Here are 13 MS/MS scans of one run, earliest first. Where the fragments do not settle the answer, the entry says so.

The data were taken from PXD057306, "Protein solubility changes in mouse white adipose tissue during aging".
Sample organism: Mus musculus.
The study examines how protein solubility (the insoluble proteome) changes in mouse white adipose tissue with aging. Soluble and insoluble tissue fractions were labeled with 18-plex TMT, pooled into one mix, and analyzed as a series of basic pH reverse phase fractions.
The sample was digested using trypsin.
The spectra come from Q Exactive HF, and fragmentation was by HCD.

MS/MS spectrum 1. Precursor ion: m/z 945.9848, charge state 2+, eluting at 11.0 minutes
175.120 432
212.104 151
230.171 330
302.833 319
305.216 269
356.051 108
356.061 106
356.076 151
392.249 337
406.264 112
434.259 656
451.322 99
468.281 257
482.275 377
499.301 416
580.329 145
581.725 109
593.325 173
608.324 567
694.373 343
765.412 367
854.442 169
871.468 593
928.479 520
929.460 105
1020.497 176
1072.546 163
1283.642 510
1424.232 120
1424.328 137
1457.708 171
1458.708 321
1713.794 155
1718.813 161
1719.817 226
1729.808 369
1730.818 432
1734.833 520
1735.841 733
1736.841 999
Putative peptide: [TMTpro]-ESSPNSNPSTSPGGIR (fairly high)
Backbone bonds with an ion: 6 of 15 | Organism: Mus musculus | Neutral mass: 1889.955 Da
Peak labels:
- y1, 175.12
- PGG internal, 212.10
- whole tag, 305.22
- a1, 406.26
- b1, 434.26
- y5-NH3, 482.28
- y5, 499.30
- a3, 580.33
- b3, 608.32
- y9-NH3, 854.44
- y9, 871.47
- b7, 1020.50
- y11, 1072.55
- y13, 1283.64
- y15, 1457.71

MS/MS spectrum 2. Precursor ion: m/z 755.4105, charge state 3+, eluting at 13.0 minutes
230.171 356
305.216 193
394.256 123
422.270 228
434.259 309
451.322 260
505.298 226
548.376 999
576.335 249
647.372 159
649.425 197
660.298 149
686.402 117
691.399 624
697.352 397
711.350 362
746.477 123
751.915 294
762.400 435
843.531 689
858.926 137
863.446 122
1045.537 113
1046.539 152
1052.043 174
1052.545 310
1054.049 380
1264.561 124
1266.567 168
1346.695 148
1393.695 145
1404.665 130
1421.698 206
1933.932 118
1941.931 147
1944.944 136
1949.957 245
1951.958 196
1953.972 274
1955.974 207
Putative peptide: [TMTpro]-EAAADTSGREEPPTPK[TMTpro] (high)
Backbone bonds with an ion: 11 of 15 | Organism: Mus musculus | Neutral mass: 2263.210 Da
Peak labels:
- whole tag, 305.22
- y5++, 422.27
- b1, 434.26
- y1, 451.32
- b2, 505.30
- y2, 548.38
- b3, 576.34
- b4, 647.37
- y3, 649.43
- b11++, 711.35
- y4, 746.48
- y11++, 751.92
- b5, 762.40
- y5, 843.53
- b14++, 858.93
- b6, 863.45
- a11, 1393.70
- b11-NH3, 1404.67
- b11, 1421.70

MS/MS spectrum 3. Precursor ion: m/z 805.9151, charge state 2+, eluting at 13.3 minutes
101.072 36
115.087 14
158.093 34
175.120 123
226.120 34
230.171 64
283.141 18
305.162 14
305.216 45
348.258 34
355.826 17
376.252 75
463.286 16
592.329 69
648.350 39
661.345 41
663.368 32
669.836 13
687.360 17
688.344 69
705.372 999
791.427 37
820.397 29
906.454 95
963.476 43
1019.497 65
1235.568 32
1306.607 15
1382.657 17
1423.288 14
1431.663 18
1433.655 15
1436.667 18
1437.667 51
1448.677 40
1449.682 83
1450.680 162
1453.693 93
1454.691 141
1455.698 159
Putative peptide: [TMTpro]-ASEAQDGPQTFR (high)
Backbone bonds with an ion: 8 of 11 | Neutral mass: 1609.816 Da
Peak labels:
- Q immonium, 101.07
- y1-NH3, 158.09
- y1, 175.12
- PQ internal, 226.12
- GPQ internal, 283.14
- y2-NH3, 305.16
- whole tag, 305.22
- a1, 348.26
- b1, 376.25
- b2, 463.29
- b3, 592.33
- y5, 648.35
- b4, 663.37
- y6-H2O, 687.36
- y6-NH3, 688.34
- y6, 705.37
- b5, 791.43
- y7, 820.40
- b6, 906.45
- b7, 963.48
- y9, 1019.50
- y11, 1235.57

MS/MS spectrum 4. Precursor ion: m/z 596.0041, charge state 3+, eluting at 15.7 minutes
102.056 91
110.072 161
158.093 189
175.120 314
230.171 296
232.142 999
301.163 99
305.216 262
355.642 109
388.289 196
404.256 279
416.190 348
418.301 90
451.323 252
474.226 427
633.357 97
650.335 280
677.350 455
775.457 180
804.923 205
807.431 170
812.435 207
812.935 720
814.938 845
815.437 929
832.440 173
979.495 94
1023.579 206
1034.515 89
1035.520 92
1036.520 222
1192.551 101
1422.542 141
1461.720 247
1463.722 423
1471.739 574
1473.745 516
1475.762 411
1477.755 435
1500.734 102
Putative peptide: [TMTpro]-SEELSEAERK[TMTpro] (fairly high)
Backbone bonds with an ion: 5 of 9 | Organism: Mus musculus | Neutral mass: 1784.990 Da
Peak labels:
- E immonium, 102.06
- whole tag, 305.22
- y4++, 404.26
- y1, 451.32
- y8++, 633.36
- b3, 650.34
- b5-H2O, 832.44
- b6, 979.50
- y6, 1023.58

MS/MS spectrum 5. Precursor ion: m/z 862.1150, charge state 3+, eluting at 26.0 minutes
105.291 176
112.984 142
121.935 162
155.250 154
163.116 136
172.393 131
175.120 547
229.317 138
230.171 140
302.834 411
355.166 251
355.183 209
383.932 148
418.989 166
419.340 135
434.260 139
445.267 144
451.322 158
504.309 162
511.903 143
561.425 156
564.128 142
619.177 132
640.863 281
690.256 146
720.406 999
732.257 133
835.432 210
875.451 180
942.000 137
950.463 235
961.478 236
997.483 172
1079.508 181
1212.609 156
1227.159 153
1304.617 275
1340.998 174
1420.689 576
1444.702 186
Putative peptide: [TMTpro]-EGK[TMTpro]DQNPQEDDGVFIER (high)
Backbone bonds with an ion: 8 of 16 | Organism: Mus musculus | Neutral mass: 2583.323 Da
Peak labels:
- y1, 175.12
- PQE internal, 355.17
- b1, 434.26
- b6++, 640.86
- y6, 720.41
- y7, 835.43
- b10++, 875.45
- y8, 950.46
- b12++, 961.48
- y9, 1079.51
- y11, 1304.62

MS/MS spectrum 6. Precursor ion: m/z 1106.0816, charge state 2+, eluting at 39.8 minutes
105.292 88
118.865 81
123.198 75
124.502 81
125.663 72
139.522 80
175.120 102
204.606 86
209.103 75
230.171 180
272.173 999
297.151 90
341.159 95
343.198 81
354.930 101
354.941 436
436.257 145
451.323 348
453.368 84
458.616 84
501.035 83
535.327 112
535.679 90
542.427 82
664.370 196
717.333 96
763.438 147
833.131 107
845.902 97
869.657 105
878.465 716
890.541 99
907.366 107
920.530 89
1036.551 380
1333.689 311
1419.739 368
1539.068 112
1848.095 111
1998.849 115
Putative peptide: [TMTpro]-MVEVDPEAPTEEEK[TMTpro] (high)
Backbone bonds with an ion: 7 of 13 | Organism: Mus musculus | Neutral mass: 2210.149 Da
Peak labels:
- b1, 436.26
- y1, 451.32
- b2, 535.33
- b3, 664.37
- b4, 763.44
- b5, 878.47
- y6, 1036.55
- y9, 1333.69

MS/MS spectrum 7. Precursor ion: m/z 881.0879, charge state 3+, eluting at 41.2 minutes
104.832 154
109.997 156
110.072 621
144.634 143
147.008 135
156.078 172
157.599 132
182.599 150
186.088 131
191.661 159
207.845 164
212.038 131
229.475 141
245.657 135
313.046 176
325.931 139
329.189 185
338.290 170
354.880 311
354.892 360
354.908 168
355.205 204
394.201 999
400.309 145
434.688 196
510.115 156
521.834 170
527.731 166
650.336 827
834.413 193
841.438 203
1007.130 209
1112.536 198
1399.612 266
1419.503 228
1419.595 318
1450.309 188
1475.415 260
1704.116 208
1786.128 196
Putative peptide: [TMTpro]-TDEHVIDQGDDGDNFYVIER (low)
Neutral mass: 2640.242 Da
Peak labels:
- H immonium, 110.07
- b4++, 394.20
- b3, 650.34
- y9, 1112.54
- y12, 1399.61

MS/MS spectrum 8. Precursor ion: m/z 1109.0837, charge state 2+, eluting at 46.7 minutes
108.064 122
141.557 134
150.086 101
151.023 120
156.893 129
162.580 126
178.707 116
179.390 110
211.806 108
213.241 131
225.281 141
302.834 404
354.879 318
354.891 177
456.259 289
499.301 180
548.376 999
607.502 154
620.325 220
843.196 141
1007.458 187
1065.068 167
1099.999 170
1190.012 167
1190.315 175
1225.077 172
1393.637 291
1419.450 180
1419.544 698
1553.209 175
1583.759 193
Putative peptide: [TMTpro]-DAEEEESELGYIPK[TMTpro] (fairly high)
Backbone bonds with an ion: 4 of 13 | Organism: Mus musculus | Neutral mass: 2216.153 Da
Peak labels:
- y2, 548.38
- b3, 620.33
- b6, 1007.46
- b10, 1393.64

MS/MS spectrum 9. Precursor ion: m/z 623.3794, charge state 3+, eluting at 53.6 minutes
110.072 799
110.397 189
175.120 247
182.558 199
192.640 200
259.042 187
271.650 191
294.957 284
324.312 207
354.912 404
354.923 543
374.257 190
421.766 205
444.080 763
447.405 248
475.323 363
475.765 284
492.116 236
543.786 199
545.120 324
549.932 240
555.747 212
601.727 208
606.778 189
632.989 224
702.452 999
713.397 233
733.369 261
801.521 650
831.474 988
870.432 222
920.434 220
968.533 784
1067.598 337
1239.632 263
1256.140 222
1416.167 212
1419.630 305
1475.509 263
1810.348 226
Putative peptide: [TMTpro]-GLLGGVVHTVQNTLR (fairly high)
Backbone bonds with an ion: 6 of 14 | Organism: Mus musculus | Neutral mass: 1867.116 Da
Peak labels:
- H immonium, 110.07
- y1, 175.12
- b2, 475.32
- y8-H2O++, 475.77
- b5, 702.45
- y6-NH3, 713.40
- b6, 801.52
- y7, 831.47
- y8, 968.53
- y9, 1067.60

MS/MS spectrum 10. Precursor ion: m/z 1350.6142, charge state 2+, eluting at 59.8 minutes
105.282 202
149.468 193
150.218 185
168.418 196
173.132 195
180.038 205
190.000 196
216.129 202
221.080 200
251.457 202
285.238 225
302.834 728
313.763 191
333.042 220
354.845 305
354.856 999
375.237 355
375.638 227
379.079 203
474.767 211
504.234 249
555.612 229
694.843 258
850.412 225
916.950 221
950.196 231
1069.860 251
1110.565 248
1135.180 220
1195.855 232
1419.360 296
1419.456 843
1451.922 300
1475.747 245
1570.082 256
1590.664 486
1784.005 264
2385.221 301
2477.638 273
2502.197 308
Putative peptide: [TMTpro]-DSLDDLFPNEEEEDSGNDLSR (low)
Neutral mass: 2699.214 Da
Peak labels:
- y3, 375.24
- b5, 850.41
- b7, 1110.57
- y14, 1590.66

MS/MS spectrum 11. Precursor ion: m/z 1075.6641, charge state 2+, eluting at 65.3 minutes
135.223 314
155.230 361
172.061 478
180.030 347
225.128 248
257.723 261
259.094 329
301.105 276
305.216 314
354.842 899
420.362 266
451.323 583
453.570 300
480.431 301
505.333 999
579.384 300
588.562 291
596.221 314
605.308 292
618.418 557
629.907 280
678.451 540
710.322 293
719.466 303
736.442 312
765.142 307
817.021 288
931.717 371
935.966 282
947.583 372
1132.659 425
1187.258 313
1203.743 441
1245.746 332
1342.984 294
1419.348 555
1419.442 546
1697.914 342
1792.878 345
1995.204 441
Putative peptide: [TMTpro]-SIITLDGGALVQVQK[TMTpro] (high)
Backbone bonds with an ion: 9 of 14 | Organism: Mus musculus | Neutral mass: 2149.314 Da
Peak labels:
- whole tag, 305.22
- y1, 451.32
- b2, 505.33
- y2, 579.38
- b3, 618.42
- y3, 678.45
- b4, 719.47
- b6, 947.58
- b9, 1132.66
- y9, 1203.74
- b10, 1245.75

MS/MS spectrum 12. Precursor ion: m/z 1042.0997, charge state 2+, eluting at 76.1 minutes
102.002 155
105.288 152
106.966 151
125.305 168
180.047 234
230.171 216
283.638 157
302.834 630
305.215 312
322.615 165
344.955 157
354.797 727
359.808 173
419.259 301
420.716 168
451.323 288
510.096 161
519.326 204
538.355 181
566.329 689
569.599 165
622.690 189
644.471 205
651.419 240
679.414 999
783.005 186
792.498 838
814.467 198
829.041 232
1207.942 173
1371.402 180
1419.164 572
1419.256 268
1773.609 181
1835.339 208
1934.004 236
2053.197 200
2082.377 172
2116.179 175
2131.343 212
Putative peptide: [TMTpro]-NFIIISNYFESK[TMTpro] (high)
Backbone bonds with an ion: 7 of 11 | Neutral mass: 2082.185 Da
Peak labels:
- whole tag, 305.22
- b1, 419.26
- y1, 451.32
- y2, 538.36
- b2, 566.33
- a3, 651.42
- b3, 679.41
- b4, 792.50
- y4, 814.47

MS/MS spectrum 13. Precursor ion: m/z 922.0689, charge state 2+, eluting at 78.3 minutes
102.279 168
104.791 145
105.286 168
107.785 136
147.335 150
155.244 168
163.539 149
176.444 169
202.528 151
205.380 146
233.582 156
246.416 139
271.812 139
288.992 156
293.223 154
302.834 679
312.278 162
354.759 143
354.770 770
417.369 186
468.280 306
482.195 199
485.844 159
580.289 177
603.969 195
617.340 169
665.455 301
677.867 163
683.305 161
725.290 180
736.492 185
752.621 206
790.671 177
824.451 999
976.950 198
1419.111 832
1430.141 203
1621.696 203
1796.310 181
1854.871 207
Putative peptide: [TMTpro]-YIQDIVAATLK[TMTpro] (fairly high)
Backbone bonds with an ion: 4 of 10 | Organism: Mus musculus | Neutral mass: 1842.123 Da
Peak labels:
- b1, 468.28
- y3, 665.46
- y4, 736.49
- b4, 824.45